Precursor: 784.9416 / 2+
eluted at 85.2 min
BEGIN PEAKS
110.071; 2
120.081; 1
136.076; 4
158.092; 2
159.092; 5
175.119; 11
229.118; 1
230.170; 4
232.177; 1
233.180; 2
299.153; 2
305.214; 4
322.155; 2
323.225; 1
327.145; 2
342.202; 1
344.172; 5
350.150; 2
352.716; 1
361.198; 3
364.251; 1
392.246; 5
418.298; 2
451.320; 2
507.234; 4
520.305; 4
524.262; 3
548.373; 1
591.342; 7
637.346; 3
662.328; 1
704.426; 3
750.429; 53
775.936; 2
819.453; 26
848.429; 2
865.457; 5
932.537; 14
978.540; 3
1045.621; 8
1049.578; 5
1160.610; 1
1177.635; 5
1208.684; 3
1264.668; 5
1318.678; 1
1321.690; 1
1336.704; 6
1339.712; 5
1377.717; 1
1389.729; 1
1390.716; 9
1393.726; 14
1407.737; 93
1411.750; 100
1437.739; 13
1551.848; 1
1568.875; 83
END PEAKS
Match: [TMTpro]-SQAIDLLYWR (confidence 99%)
Modified residues: a TMTpro tag on the N-terminus; Elemental formula: C67[13C]7H114N16[15N]2O19; Monoisotopic mass: 1567.8683 Da; Bond coverage: 9 of 9; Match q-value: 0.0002; Protein's organism: Rattus norvegicus
Annotation:
136.076: imm. Y
158.092: y1-NH3
159.092: imm. W
175.119: y1
305.214: intact tag
342.202: int IDL
344.172: y2-NH3
361.198: y2
364.251: a1
392.246: b1
507.234: y3-NH3
520.305: b2
524.262: y3
591.342: b3
637.346: y4
704.426: b4
750.429: y5
775.936: prec-H2O 2+
819.453: b5
848.429: y6-NH3
865.457: y6
932.537: b6
978.540: y7
1045.621: b7
1049.578: y8
1160.610: y9-NH3
1177.635: y9
1208.684: b8
1568.875: prec

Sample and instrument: Sample from Rattus norvegicus. Peptides were produced with trypsin as the protease. Tandem mass spectra were obtained on Q Exactive HF.